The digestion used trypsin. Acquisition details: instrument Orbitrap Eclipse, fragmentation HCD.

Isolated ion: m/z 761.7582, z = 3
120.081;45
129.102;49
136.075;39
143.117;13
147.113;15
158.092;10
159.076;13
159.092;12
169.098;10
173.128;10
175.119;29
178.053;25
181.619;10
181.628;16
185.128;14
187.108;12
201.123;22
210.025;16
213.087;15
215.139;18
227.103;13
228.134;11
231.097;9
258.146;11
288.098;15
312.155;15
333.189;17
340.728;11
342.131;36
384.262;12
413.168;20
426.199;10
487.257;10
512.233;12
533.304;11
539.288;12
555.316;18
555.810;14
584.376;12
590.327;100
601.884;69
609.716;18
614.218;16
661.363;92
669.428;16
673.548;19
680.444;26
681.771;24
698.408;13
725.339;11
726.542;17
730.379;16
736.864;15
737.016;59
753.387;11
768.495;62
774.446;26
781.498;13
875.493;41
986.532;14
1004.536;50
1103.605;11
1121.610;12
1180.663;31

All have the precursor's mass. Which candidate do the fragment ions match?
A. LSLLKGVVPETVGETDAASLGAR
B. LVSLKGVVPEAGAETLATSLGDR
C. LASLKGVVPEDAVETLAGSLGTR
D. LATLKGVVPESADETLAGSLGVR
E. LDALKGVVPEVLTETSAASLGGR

C; LASLKGVVPEDAVETLAGSLGTR. Matches among the b and y ions: 2 for A, 1 for B, 14 for C, 3 for D and 1 for E.

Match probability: 0.99
Annotated peaks: 158.092 y1-NH3, 175.119 y1, 185.128 b2, 258.146 int. GSL, 333.189 y3, 342.131 int. PED, 384.262 int. KGVV, 413.168 int. PEDA, 512.233 int. PEDAV, 533.304 y5, 555.316 b11^2, 590.327 y6, 661.363 y7, 669.428 b7, 768.495 b8, 774.446 y8, 875.493 y9, 986.532 y10-H2O, 1004.536 y10, 1103.605 y11, 1180.663 b12